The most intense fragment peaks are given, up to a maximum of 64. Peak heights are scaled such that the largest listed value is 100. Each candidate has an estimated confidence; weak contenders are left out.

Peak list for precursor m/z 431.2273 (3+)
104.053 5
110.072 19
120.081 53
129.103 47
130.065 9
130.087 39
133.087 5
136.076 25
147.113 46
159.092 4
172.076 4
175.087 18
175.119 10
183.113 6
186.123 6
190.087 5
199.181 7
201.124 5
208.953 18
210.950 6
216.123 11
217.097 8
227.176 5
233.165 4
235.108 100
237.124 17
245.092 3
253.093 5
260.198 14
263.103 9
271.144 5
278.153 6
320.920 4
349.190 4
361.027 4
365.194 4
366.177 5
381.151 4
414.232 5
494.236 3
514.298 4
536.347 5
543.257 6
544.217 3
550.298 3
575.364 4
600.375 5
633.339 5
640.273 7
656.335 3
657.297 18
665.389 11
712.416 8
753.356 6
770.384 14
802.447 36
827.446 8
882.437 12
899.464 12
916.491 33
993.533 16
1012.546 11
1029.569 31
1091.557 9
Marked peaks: 147.113 y1 +K; 260.198 y2 +I; 536.347 y4 +YL; 665.389 y5 +E; 802.447 y6 +H; 916.491 y7 +N; 1029.569 y8 +L; 263.103 b2 +DF; 129.103 y1-18; 130.087 y1-17; 899.464 y7-17; 1012.546 y8-17; 245.092 b2-18; 235.108 a2; 199.181 internal LI-28; 227.176 internal LI; 365.194 internal LNH; 381.151 internal NHE; 494.236 internal LNHE; 543.257 internal HEYL; 544.217 internal NHEY; 110.072 imm H; 120.081 imm F; 136.076 imm Y
Shortlist:
  DFLNHEYLIK | confident
PTMs: none | Calculated mass: 1290.6608 Da | Mass error: -0.6 ppm | Intensity explained: 64% | Bond coverage: 7 of 9 | From protein: Uncharacterized protein (Tb08.11J15.490, Q57YM4) | Stretches of unproven order: D1-F2, Y7-L8

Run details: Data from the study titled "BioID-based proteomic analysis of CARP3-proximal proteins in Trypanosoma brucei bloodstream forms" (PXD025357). The sample was taken from Trypanosoma brucei. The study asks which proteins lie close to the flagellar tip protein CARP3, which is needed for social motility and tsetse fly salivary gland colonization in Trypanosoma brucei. Sample conditions: material: cells; time: bloodstream form. Digestion enzyme: trypsin. Instrument of acquisition: Q Exactive. Fragment m/z values are singly charged equivalents where a charge could be assigned, and as recorded otherwise.